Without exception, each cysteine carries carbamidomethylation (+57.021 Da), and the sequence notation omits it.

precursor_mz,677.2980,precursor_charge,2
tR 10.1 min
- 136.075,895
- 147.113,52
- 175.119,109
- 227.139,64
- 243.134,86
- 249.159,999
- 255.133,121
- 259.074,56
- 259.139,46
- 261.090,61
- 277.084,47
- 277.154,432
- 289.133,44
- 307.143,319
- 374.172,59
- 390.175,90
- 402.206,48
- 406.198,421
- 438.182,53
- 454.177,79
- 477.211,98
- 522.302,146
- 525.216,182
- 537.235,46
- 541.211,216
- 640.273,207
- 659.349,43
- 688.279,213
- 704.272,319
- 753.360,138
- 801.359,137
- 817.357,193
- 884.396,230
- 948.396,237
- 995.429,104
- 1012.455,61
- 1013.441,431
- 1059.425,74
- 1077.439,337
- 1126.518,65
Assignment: YLEMIYSM(ox)CK (prob. 95%)
Formula: C59H92N12O18S3; Matched intensity: 80%; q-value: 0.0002; Measured neutral mass: 1352.581 Da; Order not fixed by the main ion series: Y1-L2
Fragment matches: 147.113 y1, 307.143 y2, 454.177 y3, 541.211 y4, 704.272 y5, 817.357 y6, 948.396 y7, 1077.439 y8, 277.154 b2, 406.198 b3, 537.235 b4, 289.133 y2-H2O, 477.211 y4-CH4SO, 640.273 y5-CH4SO, 753.360 y6-CH4SO, 884.396 y7-CH4SO, 1013.441 y8-CH4SO, 1059.425 y8-H2O, 1126.518 y9-CH4SO, 249.159 a2, 243.134 internal LE, 261.090 internal EM, 374.172 internal LEM, 136.075 immonium Y

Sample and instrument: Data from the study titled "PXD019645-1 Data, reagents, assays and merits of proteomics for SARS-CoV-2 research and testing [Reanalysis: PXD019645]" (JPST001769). Digest: trypsin. What were the spectra measured on? Orbitrap Fusion Lumos.